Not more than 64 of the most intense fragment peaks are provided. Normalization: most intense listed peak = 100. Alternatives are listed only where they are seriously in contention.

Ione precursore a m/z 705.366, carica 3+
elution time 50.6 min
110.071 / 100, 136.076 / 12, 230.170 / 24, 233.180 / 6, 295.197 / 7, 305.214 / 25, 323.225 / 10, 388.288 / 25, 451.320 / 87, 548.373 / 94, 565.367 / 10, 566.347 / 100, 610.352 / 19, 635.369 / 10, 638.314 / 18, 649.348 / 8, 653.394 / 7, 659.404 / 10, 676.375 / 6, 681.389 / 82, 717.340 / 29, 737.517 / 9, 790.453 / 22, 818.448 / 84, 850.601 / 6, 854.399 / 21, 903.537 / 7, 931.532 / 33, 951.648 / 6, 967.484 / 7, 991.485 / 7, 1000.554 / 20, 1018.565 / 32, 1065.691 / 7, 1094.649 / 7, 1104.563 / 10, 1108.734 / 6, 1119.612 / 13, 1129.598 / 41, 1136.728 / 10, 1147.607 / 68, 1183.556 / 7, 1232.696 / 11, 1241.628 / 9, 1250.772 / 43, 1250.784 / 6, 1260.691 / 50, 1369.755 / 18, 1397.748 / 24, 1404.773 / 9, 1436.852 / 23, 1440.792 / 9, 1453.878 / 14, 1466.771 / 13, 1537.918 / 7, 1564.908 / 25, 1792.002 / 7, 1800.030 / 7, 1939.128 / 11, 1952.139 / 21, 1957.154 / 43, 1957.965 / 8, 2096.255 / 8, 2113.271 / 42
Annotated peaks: 110.07 -> immonium H | 305.21 -> intact tag | 451.32 -> y1 | 566.35 -> y2 | 610.35 -> b3 | 653.39 -> a4 | 681.39 -> b4 | 717.34 -> y3 | 790.45 -> a5 | 818.45 -> b5 | 854.40 -> y4 | 903.54 -> a6 | 931.53 -> b6 | 967.48 -> y5 | 1000.55 -> b7-18 | 1018.57 -> b7 | 1119.61 -> a8 | 1129.60 -> b8-18 | 1147.61 -> b8 | 1183.56 -> y7 | 1232.70 -> a9 | 1260.69 -> b9 | 1369.76 -> a10 | 1397.75 -> b10
Proposed peptides:
* [TMTpro]-GTFAHLSELHC[Trioxidation]DK[TMTpro]: 90%
Modifications: a TMTpro tag on the N-terminus, trioxidation on C11 and a TMTpro tag on K13
Theoretical neutral mass: 2113.0759 Da
Bond coverage: 10 of 12
Precursor neutral mass: 2113.076 Da
Residues the ladder does not order: G1-F3

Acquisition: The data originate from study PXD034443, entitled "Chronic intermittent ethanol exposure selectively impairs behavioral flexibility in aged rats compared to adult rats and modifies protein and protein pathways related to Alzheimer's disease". Sample from Rattus norvegicus. The sample: material: hippocampus; time: young adult (8 weeks old at start); tmt mix: ethanol gavage and water gavage rats; fraction: 24. Cleavage enzyme: trypsin. The instrument was Q Exactive HF.